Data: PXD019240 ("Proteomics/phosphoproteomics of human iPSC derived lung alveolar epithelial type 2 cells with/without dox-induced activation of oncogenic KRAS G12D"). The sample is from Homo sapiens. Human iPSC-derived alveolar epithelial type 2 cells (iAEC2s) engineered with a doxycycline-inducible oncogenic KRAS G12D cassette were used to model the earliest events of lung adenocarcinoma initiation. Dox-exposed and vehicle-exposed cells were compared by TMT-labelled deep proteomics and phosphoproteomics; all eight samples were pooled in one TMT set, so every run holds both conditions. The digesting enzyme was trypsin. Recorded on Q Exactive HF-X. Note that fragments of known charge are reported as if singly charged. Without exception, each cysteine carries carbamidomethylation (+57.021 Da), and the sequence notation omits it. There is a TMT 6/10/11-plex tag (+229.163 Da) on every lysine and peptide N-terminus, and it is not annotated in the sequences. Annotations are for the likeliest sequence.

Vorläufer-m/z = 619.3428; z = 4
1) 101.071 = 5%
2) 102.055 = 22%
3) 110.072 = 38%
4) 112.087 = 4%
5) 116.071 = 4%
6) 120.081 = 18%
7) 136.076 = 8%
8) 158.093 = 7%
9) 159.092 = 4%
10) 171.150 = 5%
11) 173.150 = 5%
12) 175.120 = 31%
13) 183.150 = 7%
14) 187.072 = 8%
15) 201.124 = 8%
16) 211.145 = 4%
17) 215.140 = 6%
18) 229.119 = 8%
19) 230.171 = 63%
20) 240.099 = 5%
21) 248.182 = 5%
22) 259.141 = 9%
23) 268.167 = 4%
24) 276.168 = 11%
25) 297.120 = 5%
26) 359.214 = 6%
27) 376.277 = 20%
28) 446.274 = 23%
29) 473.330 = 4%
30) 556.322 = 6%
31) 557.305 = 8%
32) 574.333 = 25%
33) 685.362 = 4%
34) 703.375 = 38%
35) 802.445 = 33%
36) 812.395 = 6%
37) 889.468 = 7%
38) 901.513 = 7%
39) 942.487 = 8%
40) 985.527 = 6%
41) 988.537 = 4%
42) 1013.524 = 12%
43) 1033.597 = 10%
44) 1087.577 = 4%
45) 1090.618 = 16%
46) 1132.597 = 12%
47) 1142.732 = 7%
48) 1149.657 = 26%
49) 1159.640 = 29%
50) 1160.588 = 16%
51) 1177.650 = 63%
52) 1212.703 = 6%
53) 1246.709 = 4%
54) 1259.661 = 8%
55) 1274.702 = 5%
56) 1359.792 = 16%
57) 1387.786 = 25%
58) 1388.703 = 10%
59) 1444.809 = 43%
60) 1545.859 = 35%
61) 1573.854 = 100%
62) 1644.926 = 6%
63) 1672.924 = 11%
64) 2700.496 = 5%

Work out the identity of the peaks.
101.071 immonium Q, 102.055 immonium E, 112.087 immonium R-NH3, 158.093 y1-NH3, 175.120 y1, 183.150 internal PL-CO, 187.072 internal GE, 201.124 internal EV-CO, 211.145 internal PL, 215.140 internal IT, 229.119 internal EV, 230.171 tag ion, 259.141 y2-NH3, 268.167 internal PLG, 276.168 y2, 359.214 b1, 446.274 y4, 556.322 y5-H2O, 557.305 y5-NH3, 574.333 y5, 685.362 y6-H2O, 703.375 y6, 802.445 y7, 901.513 y8, 1013.524 y9-NH3, 1033.597 b5, 1087.577 y10, 1090.618 b6, 1149.657 a7, 1159.640 b7-H2O, 1177.650 b7, 1246.709 a8, 1274.702 b8, 1359.792 a9, 1387.786 b9, 1444.809 b10, 1545.859 a11, 1573.854 b11, 1644.926 a12, 1672.924 b12

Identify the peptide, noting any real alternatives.
ESTEKGSPLGEVVEQGITR
P(correct): 99%

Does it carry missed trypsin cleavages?
Cleavage was missed after K5, for a total of 1.

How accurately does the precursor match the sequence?
Expected m/z 619.3430; deviation -0.4 ppm.

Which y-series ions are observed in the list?
y1, y2, y4, y5, y6, y7, y8 and y10.